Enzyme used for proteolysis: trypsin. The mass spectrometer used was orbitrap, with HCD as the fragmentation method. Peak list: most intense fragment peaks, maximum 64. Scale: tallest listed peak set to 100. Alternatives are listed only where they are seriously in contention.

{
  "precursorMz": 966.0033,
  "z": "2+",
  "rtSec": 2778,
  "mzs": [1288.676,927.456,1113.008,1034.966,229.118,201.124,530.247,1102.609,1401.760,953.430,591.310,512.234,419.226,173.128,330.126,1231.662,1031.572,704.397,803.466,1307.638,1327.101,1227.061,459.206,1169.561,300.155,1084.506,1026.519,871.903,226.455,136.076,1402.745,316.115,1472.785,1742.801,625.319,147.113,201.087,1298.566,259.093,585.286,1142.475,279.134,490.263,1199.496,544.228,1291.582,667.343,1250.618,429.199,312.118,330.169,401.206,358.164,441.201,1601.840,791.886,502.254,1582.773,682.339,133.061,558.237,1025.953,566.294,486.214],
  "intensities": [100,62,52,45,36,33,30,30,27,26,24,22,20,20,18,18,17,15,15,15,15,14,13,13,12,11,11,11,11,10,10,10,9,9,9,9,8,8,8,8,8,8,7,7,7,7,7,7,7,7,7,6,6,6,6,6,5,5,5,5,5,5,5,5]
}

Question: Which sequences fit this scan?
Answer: TVEEAIGEADIVITATGNK
Conf.: 99%

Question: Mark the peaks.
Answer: 147.11 [y1] | 419.23 [y4] | 490.26 [y5] | 591.31 [y6] | 704.40 [y7] | 803.47 [y8] | 1031.57 [y10] | 1102.61 [y11] | 1231.66 [y12] | 1288.68 [y13] | 1401.76 [y14] | 1472.79 [y15] | 1601.84 [y16] | 201.12 [b2] | 330.17 [b3] | 459.21 [b4] | 530.25 [b5] | 441.20 [b4-H2O] | 512.23 [b5-H2O] | 625.32 [b6-H2O] | 682.34 [b7-H2O] | 173.13 [a2] | 502.25 [a5] | 201.09 [internal EA] | 229.12 [internal VE] | 259.09 [internal EE] | 300.16 [internal IGE] | 316.12 [internal EAD] | 358.16 [internal VEE] | 429.20 [internal VEEA]

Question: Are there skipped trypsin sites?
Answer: None were missed.

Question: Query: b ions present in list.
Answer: b2, b3, b4 and b5.